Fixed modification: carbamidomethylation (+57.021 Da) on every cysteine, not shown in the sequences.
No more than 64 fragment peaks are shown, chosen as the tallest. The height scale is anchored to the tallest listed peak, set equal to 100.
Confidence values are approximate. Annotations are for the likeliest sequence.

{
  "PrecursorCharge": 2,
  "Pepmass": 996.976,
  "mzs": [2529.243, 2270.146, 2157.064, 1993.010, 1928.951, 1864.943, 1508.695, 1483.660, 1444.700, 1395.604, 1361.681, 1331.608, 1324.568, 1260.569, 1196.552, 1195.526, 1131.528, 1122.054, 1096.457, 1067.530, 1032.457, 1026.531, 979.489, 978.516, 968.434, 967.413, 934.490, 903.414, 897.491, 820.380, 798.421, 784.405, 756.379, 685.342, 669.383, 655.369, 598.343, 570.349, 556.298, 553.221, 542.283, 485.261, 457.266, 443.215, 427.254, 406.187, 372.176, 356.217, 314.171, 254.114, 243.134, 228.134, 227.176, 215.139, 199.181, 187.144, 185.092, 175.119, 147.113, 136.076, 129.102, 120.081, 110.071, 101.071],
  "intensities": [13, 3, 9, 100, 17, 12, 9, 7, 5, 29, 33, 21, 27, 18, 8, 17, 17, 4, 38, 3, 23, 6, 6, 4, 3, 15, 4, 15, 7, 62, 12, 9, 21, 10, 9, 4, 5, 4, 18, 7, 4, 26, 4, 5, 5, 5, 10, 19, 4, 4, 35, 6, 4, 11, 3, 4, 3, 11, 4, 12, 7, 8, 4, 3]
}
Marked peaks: y7 820.380 | y9 1096.457 | b2 243.134 | y12 1395.604 | y11 1324.568 | b4 485.261 | y9-CH4SO 1032.457 | y12-CH4SO 1331.608 | y7-CH4SO 756.379 | b3 356.217 | y11-CH4SO 1260.569 | y10-CH4SO 1131.528 | y10 1195.526 | y8 967.413 | y8-CH4SO 903.414 | b7 798.421 | y1 175.119 | a2 215.139 | internal-EIE 372.176 | y13 1508.695 | b6 669.383 | y4 553.221 | b8 897.491 | b9 1026.531 | internal-ELAE 443.215 | y3 406.187 | y13-CH4SO 1444.700 | internal-IELA 427.254 | b5 598.343 | a4 457.266 | internal-ELA 314.171 | a5 570.349
Candidates:
- LEIELAEVEM(+15.99)PGLM(+15.99)ACR (0.99)
PTMs: oxidation on M10 and oxidation on M14
Molecular formula: C83H141N21O29S3
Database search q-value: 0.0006

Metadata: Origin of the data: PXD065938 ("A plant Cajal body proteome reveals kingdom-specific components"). The sample comes from Nicotiana benthamiana. Sample details: material: leaf nuclear fractions and isolated Cajal bodies; extract: fluorescence-activated sorted nuclei and particles, crosslink reversed; method: label-free, Orbitrap Exploris 480, top20 HCD; pooled peak list. The protease used was trypsin. Multiply charged fragments may be listed at their singly charged m/z, since the data were charge-deconvoluted.